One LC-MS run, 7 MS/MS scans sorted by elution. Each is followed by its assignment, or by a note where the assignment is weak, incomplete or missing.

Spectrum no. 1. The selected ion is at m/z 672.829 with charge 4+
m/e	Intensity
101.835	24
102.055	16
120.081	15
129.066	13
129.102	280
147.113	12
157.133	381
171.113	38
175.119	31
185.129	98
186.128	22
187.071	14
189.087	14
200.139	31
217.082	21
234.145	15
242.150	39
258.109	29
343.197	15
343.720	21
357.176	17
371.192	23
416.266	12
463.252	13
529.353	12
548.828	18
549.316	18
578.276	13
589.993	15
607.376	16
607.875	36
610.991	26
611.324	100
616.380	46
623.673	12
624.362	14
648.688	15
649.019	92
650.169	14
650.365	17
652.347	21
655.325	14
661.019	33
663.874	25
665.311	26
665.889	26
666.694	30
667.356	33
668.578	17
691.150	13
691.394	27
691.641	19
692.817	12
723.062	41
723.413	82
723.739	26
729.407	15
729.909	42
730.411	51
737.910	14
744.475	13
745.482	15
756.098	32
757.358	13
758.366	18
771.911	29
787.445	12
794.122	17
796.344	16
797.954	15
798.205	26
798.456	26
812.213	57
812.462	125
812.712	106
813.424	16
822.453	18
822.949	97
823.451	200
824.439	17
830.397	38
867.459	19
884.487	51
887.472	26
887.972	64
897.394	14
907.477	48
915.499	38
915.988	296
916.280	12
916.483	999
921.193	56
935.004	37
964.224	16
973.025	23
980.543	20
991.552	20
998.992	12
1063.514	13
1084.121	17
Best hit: AKSEFEEELLKTEKETMSDASASK, fairly high
Annotated peaks:
| m/z | ion |
|---|---|
| 129.10 | y1-18 |
| 830.40 | y22^3 |
| 200.14 | b2 |
| 665.31 | y7 |
| 758.37 | y20^3 |
| 668.58 | p-17^4 |
| 102.06 | imm. E |
| 796.34 | y8 |
| 120.08 | imm. F |
| 234.15 | y2 |
| 897.39 | y9 |
| 463.25 | y5 |
| 578.28 | y6 |
| 147.11 | y1 |
| 692.82 | y13^2 |
| 998.99 | y18^2 |
Further peaks fit a co-eluting peptide: AIGEWEDRLAEKSLLQR (3+), giving y1 175.12, b2 185.13, b3 242.15, b4 371.19, y5 616.38, y6 744.48

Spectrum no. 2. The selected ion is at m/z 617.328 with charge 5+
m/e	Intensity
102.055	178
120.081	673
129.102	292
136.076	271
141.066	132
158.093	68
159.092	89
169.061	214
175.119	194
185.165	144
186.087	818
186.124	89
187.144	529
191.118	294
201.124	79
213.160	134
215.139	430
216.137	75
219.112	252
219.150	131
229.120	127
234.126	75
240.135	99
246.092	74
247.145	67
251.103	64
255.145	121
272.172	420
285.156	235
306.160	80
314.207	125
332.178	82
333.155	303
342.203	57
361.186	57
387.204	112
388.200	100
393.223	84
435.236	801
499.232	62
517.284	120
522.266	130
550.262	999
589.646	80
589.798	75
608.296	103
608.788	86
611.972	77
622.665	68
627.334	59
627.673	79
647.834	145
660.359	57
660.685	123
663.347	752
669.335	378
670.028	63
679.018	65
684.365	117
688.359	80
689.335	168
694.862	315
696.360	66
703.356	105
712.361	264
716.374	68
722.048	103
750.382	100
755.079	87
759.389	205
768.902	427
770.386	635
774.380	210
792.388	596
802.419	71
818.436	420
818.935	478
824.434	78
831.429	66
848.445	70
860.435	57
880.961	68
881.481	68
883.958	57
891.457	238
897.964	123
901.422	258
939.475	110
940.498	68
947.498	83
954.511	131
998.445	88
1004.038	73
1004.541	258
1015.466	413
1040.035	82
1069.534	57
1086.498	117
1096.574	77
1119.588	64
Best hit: ANVFSKPDFQKEAQKNFVLVELDYPR, fairly high
Annotated peaks:
| m/z | ion |
|---|---|
| 550.26 | y4 |
| 186.09 | b2 |
| 435.24 | y3 |
| 663.35 | y5 |
| 120.08 | imm. F |
| 792.39 | y6 |
| 272.17 | y2 |
| 136.08 | imm. Y |
| 1004.54 | y8 |
| 891.46 | y7 |
| 285.16 | b3 |
| 169.06 | b2-17 |
| 774.38 | y6-18 |
| 175.12 | y1 |
| 102.06 | imm. E |
| 255.15 | y2-17 |
| 1040.04 | b18^2 |
| 332.18 | y5^2 |
| 1096.57 | b19^2 |
| 158.09 | a2 |
| 342.20 | int LVE |
| 361.19 | int NVF |
Further peaks fit a co-eluting peptide: FANMTFEAFR (2+), giving b2 219.11, b3 333.16, y3 393.22, y4 522.27, y5 669.34, y6 770.39, y7 901.42, y8 1015.47, y9 1086.50

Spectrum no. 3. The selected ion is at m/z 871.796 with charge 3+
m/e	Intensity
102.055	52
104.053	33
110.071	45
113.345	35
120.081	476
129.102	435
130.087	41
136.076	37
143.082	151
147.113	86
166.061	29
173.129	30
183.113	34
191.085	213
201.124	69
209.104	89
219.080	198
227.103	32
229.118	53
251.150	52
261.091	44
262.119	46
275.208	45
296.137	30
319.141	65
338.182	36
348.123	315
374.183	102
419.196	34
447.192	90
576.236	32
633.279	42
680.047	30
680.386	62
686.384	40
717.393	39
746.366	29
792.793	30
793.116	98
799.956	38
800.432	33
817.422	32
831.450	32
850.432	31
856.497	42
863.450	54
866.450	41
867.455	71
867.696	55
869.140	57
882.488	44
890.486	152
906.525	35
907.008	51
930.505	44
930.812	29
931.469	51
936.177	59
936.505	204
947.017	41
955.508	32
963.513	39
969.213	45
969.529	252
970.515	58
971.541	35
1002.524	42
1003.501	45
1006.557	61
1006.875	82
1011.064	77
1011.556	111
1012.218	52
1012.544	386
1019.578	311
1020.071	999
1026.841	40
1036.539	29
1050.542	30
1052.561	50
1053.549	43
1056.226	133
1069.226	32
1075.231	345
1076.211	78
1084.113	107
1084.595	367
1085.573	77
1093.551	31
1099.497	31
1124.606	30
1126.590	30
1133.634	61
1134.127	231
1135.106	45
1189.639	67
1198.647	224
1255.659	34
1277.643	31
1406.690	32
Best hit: SMEVEPETLAVLRKVNALNNEEK, fairly high
Annotated peaks:
| m/z | ion |
|---|---|
| 129.10 | y1-18 |
| 348.12 | b3 |
| 1019.58 | y18^2 |
| 191.09 | a2 |
| 219.08 | b2 |
| 890.49 | b16-17^2 |
| 447.19 | b4 |
| 147.11 | y1 |
| 1011.06 | y18-17^2 |
| 1189.64 | y21-17^2 |
| 1133.63 | y20^2 |
| 102.06 | imm. E |
| 633.28 | y5 |
| 130.09 | y1-17 |
| 906.53 | y16^2 |
| 419.20 | a4 |
| 104.05 | imm. M |
| 576.24 | b5 |
| 1124.61 | y20-18^2 |
| 746.37 | y6 |

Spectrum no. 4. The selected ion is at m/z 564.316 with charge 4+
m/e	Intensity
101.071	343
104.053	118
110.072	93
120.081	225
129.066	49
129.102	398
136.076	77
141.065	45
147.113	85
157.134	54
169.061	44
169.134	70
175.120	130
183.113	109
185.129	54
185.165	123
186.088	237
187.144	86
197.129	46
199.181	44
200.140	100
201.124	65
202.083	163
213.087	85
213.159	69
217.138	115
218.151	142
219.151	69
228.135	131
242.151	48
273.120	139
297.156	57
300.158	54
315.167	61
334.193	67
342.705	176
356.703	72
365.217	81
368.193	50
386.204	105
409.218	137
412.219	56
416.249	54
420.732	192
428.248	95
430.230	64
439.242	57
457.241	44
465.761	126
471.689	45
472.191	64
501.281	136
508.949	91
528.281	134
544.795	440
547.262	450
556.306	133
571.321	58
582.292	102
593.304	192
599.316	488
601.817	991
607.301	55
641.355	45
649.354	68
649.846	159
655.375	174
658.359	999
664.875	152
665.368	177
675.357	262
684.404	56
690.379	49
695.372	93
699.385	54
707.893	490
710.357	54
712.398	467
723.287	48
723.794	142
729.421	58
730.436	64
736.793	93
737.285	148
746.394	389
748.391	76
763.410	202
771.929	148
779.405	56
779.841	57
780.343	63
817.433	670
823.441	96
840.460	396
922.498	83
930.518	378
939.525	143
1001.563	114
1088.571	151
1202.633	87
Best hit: ANVKDALQVLNSALAAKGWER, high
Annotated peaks:
| m/z | ion |
|---|---|
| 658.36 | y12^2 |
| 601.82 | y11^2 |
| 817.43 | y7 |
| 707.89 | y13^2 |
| 599.32 | b6 |
| 712.40 | b7 |
| 547.26 | y4 |
| 544.80 | y10^2 |
| 840.46 | b8 |
| 746.39 | y6 |
| 930.52 | y8 |
| 101.07 | imm. Q |
| 675.36 | y5 |
| 186.09 | b2 |
| 763.41 | y14-17^2 |
| 420.73 | b8^2 |
| 593.30 | y11-17^2 |
| 202.08 | int NS |
| 649.85 | y12-17^2 |
| 771.93 | y14^2 |
| 939.53 | b9 |
| 273.12 | int NSA |
| 409.22 | y7^2 |
| 501.28 | y9^2 |
| 528.28 | b5 |
| 228.14 | int QV |
| 175.12 | y1 |
| 465.76 | y8^2 |
| 185.17 | int VL-28 |
| 1001.56 | y9 |
| 386.20 | int LNSA |
| 582.29 | b6-17 |
| 200.14 | int AK |
| 428.25 | int KDAL |
| 695.37 | b7-17 |
| 1202.63 | y11 |
| 922.50 | b9-17 |
| 356.70 | b7^2 |
| 213.16 | int VL |
| 649.35 | y12-18^2 |
| 315.17 | int KDA |
| 571.32 | a6 |
| 439.24 | y12^3 |
| 412.22 | b8-17^2 |
| 684.40 | a7 |
| 157.13 | int AL-28 |
| 300.16 | b6^2 |
| 699.39 | y13-17^2 |
| 185.13 | int AL |
| 242.15 | int LQ |
| 457.24 | int NVKD |
| 169.06 | b2-17 |

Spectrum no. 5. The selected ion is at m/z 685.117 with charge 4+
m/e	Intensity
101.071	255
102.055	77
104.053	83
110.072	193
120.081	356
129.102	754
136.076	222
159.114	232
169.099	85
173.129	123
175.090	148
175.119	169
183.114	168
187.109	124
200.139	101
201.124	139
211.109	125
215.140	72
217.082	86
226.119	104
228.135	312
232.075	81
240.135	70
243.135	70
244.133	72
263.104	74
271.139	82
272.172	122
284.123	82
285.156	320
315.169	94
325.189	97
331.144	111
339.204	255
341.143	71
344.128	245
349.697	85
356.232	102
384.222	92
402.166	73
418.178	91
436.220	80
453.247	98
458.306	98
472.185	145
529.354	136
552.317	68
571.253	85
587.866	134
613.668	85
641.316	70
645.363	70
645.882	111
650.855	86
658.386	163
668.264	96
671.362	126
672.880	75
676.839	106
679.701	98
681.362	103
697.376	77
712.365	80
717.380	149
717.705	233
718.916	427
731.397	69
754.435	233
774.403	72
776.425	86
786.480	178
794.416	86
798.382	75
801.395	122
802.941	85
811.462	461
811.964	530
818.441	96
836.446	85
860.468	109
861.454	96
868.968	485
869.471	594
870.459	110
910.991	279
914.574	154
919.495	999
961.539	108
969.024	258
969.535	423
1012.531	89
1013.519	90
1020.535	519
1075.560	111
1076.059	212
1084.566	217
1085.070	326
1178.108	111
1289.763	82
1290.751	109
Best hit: LNGVSVQCVTDNAFDFLKKEAALVR, high
Annotated peaks:
| m/z | ion |
|---|---|
| 919.50 | y16^2 |
| 869.47 | y15^2 M+1 |
| 811.96 | y14^2 M+1 |
| 1020.54 | y18^2 |
| 868.97 | y15^2 |
| 811.46 | y14^2 |
| 718.92 | y12^2 |
| 120.08 | imm. F |
| 1085.07 | y19^2 M+1 |
| 285.16 | b3 |
| 228.14 | b2 |
| 910.99 | y16-17^2 |
| 969.02 | y17^2 |
| 101.07 | imm. Q |
| 754.44 | y13^2 |
| 159.11 | int VS-28 |
| 1084.57 | y19^2 |
| 1076.06 | y19-17^2 |
| 786.48 | y7 |
| 175.12 | y1 |
| 183.11 | int VT-18 |
| 658.39 | y6 |
| 914.57 | y8 |
| 201.12 | int VT |
| 529.35 | y5 |
| 587.87 | y10^2 |
| 211.11 | b2-17 |
| 187.11 | int VS |
| 173.13 | int VT-28 |
| 801.40 | b8 |
| 331.14 | int VQC |
| 1075.56 | y19-18^2 |
| 860.47 | y15-17^2 |
| 681.36 | b7-17 |
| 356.23 | a4 |
| 200.14 | a2 |
| 458.31 | y4 |
| 453.25 | b5-18 |
| 818.44 | y22^3 |
| 315.17 | int SVQ |
| 384.22 | b4 |
| 418.18 | int SVQC |
| 217.08 | int TD |
| 802.94 | y14-17^2 |
| 169.10 | int VS-18 |
| 271.14 | int NGV |
| 1289.76 | y11 |
| 232.08 | int QC |
| 102.06 | imm. E |
| 263.10 | int FD |
| 552.32 | b6-18 |

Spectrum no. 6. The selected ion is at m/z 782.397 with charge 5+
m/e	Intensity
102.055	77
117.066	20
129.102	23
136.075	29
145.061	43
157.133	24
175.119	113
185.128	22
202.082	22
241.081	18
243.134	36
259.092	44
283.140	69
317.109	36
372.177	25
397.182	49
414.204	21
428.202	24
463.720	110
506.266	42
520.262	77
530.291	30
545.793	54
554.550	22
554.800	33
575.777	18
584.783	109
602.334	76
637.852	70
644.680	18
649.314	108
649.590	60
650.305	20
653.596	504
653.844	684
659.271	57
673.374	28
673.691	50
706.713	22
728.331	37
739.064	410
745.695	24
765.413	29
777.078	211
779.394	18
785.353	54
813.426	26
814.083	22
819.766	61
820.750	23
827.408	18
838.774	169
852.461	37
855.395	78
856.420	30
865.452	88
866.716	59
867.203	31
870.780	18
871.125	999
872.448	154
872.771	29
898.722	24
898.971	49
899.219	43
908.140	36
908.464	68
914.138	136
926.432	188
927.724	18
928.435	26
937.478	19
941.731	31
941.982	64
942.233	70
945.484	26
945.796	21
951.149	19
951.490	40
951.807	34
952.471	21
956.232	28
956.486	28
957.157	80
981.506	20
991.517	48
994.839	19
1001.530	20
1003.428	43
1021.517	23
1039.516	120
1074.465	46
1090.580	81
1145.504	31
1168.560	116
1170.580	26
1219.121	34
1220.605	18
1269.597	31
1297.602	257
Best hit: SGGDEGRPVALEEPGQNPVSAAFRQVAEQCARVVLDR, high
Annotated peaks:
| m/z | ion |
|---|---|
| 871.13 | y24^3 |
| 739.06 | y20^3 |
| 1297.60 | b13 |
| 777.08 | y21^3 |
| 926.43 | b10 |
| 838.77 | y23^3 |
| 914.14 | y25^3 |
| 1039.52 | b11 |
| 1168.56 | b12 |
| 175.12 | y1 |
| 463.72 | b10^2 |
| 584.78 | b12^2 |
| 957.16 | y26^3 |
| 855.40 | b9 |
| 520.26 | b11^2 |
| 102.06 | imm. E |
| 283.14 | int PGQ |
| 819.77 | y22^3 |
| 659.27 | b7 |
| 673.69 | y18^3 |
| 397.18 | int PGQN |
| 259.09 | int EE |
| 145.06 | b2 |
| 317.11 | b4 |
| 243.13 | int LE |
| 530.29 | y9^2 |
| 813.43 | y14-17^2 |
| 372.18 | int LEE |
| 428.20 | b9^2 |
| 157.13 | int AL-28 |
| 185.13 | int AL |
| 706.71 | y19^3 |
| 202.08 | b3 |
| 117.07 | a2 |
| 994.84 | y27^3 |
| 241.08 | int EE-18 |
| 644.68 | y17^3 |
| 575.78 | b12-18^2 |

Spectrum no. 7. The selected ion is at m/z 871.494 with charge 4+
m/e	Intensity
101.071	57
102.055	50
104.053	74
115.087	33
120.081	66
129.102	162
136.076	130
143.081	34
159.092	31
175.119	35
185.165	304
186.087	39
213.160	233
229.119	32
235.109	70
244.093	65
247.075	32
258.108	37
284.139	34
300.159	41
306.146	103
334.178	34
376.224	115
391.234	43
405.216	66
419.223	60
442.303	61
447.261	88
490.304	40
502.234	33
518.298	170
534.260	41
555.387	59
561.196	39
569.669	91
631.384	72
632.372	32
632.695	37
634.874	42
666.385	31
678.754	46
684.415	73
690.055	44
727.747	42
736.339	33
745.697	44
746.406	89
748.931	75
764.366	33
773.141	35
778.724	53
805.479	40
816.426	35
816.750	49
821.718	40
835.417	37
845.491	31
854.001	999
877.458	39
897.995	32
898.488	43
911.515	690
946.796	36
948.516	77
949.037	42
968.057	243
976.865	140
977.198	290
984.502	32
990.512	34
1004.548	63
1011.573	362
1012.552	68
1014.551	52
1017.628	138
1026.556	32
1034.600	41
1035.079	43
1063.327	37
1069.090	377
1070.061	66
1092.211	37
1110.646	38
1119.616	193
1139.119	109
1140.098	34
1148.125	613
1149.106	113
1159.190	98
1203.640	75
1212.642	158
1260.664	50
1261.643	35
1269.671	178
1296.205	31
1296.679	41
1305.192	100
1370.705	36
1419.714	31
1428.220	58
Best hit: VTKLLPYGAFVELEKGVEGLVHVSELSWVKR, low
Annotated peaks:
| m/z | ion |
|---|---|
| 977.20 | y26^3 M+1 |
| 976.87 | y26^3 |
| 136.08 | imm. Y |
| 1139.12 | y20-17^2 |
| 447.26 | y11^3 |
| 120.08 | imm. F |
| 1004.55 | y8 |
| 442.30 | b4 |
| 555.39 | b5 |
| 1014.55 | y27^3 |
| 102.06 | imm. E |
| 175.12 | y1 |
| 1026.56 | y18^2 |
| 898.00 | y16^2 |
| 159.09 | imm. W |

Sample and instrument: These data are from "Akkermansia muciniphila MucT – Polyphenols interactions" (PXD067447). The sample material stems from Akkermansia muciniphila ATCC BAA-835. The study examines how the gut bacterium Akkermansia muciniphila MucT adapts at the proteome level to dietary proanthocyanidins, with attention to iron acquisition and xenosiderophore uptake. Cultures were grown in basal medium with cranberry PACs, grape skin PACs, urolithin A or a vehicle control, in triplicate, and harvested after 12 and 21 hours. Sample details: strain: MucT (ATCC BAA-835); material: cells; medium: basal medium; treatment: vehicle control; time: 21 h. The protein sample was treated with trypsin for digestion. Recorded with HCD fragmentation (instrument: Orbitrap Exploris 480).